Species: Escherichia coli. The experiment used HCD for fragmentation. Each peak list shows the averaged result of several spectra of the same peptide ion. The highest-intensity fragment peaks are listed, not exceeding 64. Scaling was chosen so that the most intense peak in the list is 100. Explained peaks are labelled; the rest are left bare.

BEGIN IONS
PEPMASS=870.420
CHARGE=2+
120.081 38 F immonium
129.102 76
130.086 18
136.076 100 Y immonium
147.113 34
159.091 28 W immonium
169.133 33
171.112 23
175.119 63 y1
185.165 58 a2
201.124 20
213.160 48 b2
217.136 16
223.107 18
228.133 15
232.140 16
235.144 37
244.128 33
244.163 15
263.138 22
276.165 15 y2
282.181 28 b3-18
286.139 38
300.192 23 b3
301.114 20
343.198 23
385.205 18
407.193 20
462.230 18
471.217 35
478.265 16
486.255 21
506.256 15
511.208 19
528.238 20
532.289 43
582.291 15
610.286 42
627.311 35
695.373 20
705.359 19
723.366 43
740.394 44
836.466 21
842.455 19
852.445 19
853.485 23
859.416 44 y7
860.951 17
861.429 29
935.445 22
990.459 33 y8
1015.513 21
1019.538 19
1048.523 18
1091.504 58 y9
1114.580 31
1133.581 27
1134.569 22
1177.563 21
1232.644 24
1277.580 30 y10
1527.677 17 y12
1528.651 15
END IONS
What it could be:
#1 VISYWTMGFNQHTR - 99%
Mods: none
Chemical formula: C79H114N22O21S
Backbone bonds with an ion: 8 of 13
From protein: Periplasmic nitrate reductase (napA, P33937)
Protein's organism: Escherichia coli
Order not shown by the fragments: V1-I2, G8-H12